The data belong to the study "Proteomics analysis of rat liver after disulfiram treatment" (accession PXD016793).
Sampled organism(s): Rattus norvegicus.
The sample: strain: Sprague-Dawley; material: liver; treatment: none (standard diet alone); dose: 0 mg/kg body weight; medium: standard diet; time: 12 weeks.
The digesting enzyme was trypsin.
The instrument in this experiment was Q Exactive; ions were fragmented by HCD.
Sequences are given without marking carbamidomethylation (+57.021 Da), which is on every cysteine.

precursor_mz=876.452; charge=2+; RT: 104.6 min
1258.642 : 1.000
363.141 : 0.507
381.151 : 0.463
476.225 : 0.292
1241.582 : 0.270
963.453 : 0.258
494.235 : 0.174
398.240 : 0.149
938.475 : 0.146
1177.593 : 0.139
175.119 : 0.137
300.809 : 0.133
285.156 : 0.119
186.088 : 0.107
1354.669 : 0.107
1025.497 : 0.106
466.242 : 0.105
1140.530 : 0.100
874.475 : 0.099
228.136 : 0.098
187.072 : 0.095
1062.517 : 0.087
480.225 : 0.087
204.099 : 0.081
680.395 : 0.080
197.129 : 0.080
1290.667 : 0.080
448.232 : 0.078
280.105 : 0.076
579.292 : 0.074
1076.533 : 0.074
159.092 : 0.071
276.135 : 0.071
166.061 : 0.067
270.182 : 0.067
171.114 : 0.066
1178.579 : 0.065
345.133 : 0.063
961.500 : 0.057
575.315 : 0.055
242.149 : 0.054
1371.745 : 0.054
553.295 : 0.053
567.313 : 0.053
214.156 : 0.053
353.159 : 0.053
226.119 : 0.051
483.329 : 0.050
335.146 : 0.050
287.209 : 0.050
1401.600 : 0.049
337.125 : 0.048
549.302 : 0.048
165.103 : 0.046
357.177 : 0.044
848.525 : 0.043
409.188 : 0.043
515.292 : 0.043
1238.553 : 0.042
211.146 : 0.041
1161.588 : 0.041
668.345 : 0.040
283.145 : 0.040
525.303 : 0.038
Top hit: IGVQLTDSPYVVASM(ox)R
Confidence: 99%
Modified residues: oxidation on M15; Chemical formula: C76H126N20O25S; Calculated monoisotopic mass: 1750.8924 Da; Explained intensity: 25%; Bonds covered: 11 of 15; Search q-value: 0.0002; Neutral mass: 1750.889 Da; Stretches of unproven order: I1-G2, P9-V11, S14-M15
Annotation: 171.114 b2; 175.119 y1; 270.182 b3; 398.240 b4; 409.188 y3; 480.225 y4; 515.292 y5-CH4SO; 579.292 y5; 874.475 y8-CH4SO; 938.475 y8; 1025.497 y9; 1076.533 y10-CH4SO; 1140.530 y10; 1177.593 y11-CH4SO; 1241.582 y11; 1290.667 y12-CH4SO; 1354.669 y12